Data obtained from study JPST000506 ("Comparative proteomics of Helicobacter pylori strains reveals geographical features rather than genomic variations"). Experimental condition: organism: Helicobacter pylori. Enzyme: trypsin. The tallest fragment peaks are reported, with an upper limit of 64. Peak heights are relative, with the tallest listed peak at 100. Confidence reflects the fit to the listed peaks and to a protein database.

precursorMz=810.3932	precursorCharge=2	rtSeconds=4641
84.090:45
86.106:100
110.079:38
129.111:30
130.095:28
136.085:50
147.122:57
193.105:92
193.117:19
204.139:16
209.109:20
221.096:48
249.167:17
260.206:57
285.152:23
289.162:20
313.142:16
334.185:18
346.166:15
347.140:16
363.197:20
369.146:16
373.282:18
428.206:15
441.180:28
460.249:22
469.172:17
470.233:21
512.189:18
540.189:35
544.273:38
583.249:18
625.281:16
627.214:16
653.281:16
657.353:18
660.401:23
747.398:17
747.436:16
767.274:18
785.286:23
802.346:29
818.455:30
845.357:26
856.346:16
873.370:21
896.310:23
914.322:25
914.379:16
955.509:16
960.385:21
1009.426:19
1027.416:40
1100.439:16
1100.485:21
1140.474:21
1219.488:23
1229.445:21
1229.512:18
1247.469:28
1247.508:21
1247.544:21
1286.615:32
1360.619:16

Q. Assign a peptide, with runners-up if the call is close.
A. GYLGNC(+57.02)HASGTEIIK, high

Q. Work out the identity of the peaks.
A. {"373.282": "y3", "660.401": "y6", "747.436": "y7", "818.455": "y8", "955.509": "y9", "1286.615": "y12", "802.346": "b7", "873.370": "b8", "960.385": "b9", "1247.508": "b12", "1360.619": "b13", "856.346": "b8-NH3", "1100.439": "b11-H2O", "1229.512": "b12-H2O"}